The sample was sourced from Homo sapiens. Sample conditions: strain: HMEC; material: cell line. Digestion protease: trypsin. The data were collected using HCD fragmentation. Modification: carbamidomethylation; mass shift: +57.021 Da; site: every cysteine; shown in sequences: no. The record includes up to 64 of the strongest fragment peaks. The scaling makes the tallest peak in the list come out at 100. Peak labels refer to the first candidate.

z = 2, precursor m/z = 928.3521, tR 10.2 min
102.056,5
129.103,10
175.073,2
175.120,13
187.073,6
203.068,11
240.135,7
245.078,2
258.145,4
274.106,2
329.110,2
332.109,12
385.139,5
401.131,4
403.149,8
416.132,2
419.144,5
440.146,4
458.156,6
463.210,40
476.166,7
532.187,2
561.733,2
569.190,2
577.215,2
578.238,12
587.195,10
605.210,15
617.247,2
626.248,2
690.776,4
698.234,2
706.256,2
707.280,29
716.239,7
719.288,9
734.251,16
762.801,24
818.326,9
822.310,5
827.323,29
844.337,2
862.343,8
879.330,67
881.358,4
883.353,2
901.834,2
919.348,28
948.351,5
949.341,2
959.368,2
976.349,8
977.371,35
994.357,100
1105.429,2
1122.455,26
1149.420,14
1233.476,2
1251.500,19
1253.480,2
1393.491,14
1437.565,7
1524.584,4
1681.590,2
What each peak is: 175.120 y1; 463.210 y3; 578.238 y4; 707.280 y5; 822.310 y6; 879.330 y7; 994.357 y8; 1122.455 y9; 561.733 y9 2+; 1251.500 y10; 626.248 y10 2+; 690.776 y11 2+; 1437.565 y12; 719.288 y12 2+; 1524.584 y13; 762.801 y13 2+; 827.323 y14 2+; 203.068 b2; 332.109 b3; 419.144 b4; 476.166 b5; 605.210 b6; 734.251 b7; 862.343 b8; 977.371 b9; 1149.420 b11; 1393.491 b13; 1681.590 b15; 976.349 y8-H2O; 1105.429 y9-NH3; 1233.476 y10-H2O; 617.247 y10-H2O 2+; 818.326 y14-H2O 2+; 401.131 b4-H2O; 458.156 b5-H2O; 587.195 b6-H2O; 716.239 b7-H2O; 844.337 b8-H2O; 959.368 b9-H2O; 175.073 a2; 577.215 a6; 706.256 a7; 919.348 p-H2O 2+; 187.073 internal GE; 240.135 internal EK-H2O; 245.078 internal DE; 258.145 internal EK; 274.106 internal ESG; 403.149 internal ESGE; 102.056 imm E
Best match: SDESGEEKN(+0.98)GDEDCQR [confident]
PTMs: deamidation on N9
Chemical formula: C68H106N22O37S
Intensity explained: 93%
Backbone bonds with an ion: 13 of 15
From protein: La-related protein 1 (LARP1, Q6PKG0)
Neutral mass: 1854.690 Da
Residues the ladder does not order: S1-D2, C14-Q15